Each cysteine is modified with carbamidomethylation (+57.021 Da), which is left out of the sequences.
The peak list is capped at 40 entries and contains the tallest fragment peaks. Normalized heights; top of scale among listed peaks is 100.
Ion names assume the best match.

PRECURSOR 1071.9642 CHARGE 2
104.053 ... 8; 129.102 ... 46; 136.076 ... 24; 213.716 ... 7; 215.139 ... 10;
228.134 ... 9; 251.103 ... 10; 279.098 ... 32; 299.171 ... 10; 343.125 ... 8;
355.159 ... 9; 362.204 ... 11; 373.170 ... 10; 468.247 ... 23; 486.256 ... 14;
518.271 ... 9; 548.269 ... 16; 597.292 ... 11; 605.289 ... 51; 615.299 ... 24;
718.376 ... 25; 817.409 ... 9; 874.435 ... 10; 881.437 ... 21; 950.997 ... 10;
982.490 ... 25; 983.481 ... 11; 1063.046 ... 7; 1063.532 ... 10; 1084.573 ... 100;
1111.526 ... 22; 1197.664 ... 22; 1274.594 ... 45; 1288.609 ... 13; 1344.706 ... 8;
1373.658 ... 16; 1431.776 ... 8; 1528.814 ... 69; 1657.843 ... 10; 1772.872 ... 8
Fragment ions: 362.204: y3 +NTK; 548.269: y5 +GE; 605.289: y6 +G; 718.376: y7 +L; 881.437: y8 +Y; 982.490: y9 +T; 1111.526: y10 +E; 1274.594: y11 +Y; 1373.658: y12 +V; 279.098: b2 +YD; 129.102: y1-H2O; 251.103: a2; 228.134: internal LGG; 373.170: internal GSEV; 104.053: imm(M); 136.076: imm(Y)
Proposed sequence: YDMSGSEVYETYLGGENTK
ID confidence: confident
Mods: none
Elemental formula: C92H135N21O36S
Theoretical neutral mass: 2141.9099 Da
Error: +1.8 ppm
Explained intensity: 47%
Backbone bonds with an ion: 10 of 18
Source protein: Polysaccharide biosynthesis protein (HCBAA847_1709, A0AAI8QHM9)
Measured neutral mass: 2141.914 Da

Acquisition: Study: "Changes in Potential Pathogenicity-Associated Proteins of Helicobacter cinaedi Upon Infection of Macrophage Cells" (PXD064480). Organism: Helicobacter cinaedi CCUG 18818 = ATCC BAA-847. Recorded for this sample: strain: ATCC BAA-847. The digesting enzyme was trypsin. Run on Q Exactive HF.